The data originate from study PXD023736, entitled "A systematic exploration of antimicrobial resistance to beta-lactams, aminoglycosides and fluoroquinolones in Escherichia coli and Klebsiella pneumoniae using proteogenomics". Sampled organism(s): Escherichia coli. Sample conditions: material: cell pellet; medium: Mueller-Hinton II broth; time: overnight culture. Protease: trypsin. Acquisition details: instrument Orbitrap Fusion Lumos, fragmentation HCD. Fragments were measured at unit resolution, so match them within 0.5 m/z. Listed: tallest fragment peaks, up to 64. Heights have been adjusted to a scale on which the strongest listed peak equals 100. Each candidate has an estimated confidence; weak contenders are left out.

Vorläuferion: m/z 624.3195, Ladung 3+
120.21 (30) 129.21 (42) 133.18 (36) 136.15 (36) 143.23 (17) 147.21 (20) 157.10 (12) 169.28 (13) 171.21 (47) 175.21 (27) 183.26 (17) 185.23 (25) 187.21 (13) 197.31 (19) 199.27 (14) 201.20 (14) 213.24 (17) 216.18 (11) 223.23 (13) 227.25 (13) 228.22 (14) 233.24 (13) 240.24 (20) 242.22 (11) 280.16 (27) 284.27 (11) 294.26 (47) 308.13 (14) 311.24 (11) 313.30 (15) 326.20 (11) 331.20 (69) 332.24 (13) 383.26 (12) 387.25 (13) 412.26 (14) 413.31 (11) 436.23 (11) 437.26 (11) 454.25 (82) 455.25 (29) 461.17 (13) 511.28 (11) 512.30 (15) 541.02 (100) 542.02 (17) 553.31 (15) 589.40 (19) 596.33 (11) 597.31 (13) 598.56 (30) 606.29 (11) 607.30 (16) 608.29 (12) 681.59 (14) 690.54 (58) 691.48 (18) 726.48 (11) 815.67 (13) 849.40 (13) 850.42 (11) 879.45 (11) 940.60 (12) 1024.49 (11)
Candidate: LGASYPSN(+0.98)GGIIDFFRR - 90%
Modifications: deamidation on N8; Molecular formula: C85H127N23O25; Calculated monoisotopic mass: 1869.9373 Da; Mass error: -0.4 ppm; Explained intensity: 38%; Bond coverage: 10 of 16; Source protein: Inner membrane transport protein YbaT (ybaT, P77400); Protein's organism: Escherichia coli; Residues whose order the peaks leave open: S4-Y5, G10-F15
Explained peaks: 541.02: y9 2+ | 331.20: y2 | 690.54: y12 2+ | 171.21: b2 | 136.15: imm Y | 598.56: y10 2+ | 120.21: imm F | 175.21: y1 | 589.40: b6 | 143.23: a2 | 512.30: y8 2+ | 313.30: y2-H2O or y4 2+ | 815.67: y14 2+ | 242.22: b3 | 311.24: b4-H2O | 879.45: y16 2+